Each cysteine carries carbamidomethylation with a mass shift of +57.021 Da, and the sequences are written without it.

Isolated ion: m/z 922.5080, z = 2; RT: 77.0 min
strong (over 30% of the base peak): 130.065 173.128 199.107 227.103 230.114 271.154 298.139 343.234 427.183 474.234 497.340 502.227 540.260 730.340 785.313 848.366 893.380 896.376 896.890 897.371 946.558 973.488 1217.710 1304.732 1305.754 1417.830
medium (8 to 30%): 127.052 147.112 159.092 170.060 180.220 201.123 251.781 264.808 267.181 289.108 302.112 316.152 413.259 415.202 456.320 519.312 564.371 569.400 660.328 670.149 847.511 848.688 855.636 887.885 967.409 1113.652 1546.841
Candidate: PEAELSASLVYDLLPVK (confidence 0.99)
Modified residues: none | Molecular formula: C85H138N18O27 | Calculated monoisotopic mass: 1842.9979 Da | Intensity explained: 34% | Bond coverage: 10 of 16 | From protein: Alpha-2-macroglobulin-P (A2m, Q6GQT1) | Location: 615-631 | Species: Mus musculus | Observed mass: 1843.001 Da
Fragment annotation:
m/z 147.112: y1
m/z 199.107: a2
m/z 227.103: b2
m/z 298.139: b3
m/z 343.234: y3
m/z 427.183: b4
m/z 456.320: y4
m/z 540.260: b5
m/z 569.400: y5
m/z 946.558: y8
m/z 1217.710: y11
m/z 1304.732: y12
m/z 1417.830: y13

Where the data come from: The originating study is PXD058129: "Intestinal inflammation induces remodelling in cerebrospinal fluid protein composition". The sample was sourced from Mus musculus. Mice with colitis induced by dextran sodium sulfate were compared with control mice to test how peripheral intestinal inflammation changes cerebrospinal fluid protein composition. Label-free proteomics was run on single-animal CSF samples. Sample conditions: material: cerebrospinal fluid; extract: ENRICH-iST bead enrichment. The digesting enzyme was trypsin. Mass spectrometer used: Q Exactive.